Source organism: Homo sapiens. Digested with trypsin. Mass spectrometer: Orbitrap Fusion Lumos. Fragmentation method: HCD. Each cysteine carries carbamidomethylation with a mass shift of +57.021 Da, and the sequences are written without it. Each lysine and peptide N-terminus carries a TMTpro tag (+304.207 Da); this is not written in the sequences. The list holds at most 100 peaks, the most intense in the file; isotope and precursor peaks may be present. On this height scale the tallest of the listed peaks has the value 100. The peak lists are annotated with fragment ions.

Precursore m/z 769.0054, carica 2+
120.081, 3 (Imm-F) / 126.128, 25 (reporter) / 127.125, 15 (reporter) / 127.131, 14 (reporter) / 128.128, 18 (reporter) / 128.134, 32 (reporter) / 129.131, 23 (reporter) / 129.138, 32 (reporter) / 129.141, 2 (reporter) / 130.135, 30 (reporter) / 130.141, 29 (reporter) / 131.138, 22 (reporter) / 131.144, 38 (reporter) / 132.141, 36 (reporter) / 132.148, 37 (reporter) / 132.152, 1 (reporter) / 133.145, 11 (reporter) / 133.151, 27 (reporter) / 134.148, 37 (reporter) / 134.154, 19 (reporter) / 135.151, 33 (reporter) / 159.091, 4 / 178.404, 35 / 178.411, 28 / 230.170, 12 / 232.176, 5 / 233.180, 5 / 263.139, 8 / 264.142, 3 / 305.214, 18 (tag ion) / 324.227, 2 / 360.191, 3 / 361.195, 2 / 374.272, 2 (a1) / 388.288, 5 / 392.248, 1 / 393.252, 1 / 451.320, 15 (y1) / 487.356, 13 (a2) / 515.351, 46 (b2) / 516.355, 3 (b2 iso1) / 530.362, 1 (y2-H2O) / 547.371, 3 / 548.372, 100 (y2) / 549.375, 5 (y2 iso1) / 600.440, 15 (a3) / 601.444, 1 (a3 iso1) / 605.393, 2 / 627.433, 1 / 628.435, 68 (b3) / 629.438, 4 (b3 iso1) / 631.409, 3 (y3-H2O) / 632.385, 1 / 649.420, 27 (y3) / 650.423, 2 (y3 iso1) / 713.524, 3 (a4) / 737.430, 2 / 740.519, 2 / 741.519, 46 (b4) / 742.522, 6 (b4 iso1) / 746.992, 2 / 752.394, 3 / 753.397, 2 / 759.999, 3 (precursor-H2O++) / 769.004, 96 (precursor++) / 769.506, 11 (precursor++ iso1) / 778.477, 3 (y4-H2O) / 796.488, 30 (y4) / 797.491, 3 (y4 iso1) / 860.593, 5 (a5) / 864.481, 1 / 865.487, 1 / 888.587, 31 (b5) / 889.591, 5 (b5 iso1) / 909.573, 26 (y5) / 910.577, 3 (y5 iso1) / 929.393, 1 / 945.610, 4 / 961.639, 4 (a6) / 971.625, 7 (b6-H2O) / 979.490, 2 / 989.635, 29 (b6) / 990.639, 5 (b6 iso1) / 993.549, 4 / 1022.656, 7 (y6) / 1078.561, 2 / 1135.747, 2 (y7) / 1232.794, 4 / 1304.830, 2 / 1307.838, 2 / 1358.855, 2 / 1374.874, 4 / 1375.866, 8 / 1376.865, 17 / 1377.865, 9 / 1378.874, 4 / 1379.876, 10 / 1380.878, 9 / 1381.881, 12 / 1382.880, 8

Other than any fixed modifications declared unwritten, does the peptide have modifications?
No, none to report.

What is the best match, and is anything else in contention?
- PLIIFTPK (high, 99%)

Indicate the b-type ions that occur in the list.
b2, b3, b4, b5 and b6.

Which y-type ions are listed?
y1, y2, y3, y4, y5, y6 and y7.

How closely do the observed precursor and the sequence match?
The computed m/z is 769.0041; the error is therefore +1.7 ppm.

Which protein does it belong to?
2-oxoglutarate dehydrogenase-like, mitochondrial (OGDHL, Q9ULD0), residues 839 to 846 (not unique: other genes encoding it, 1).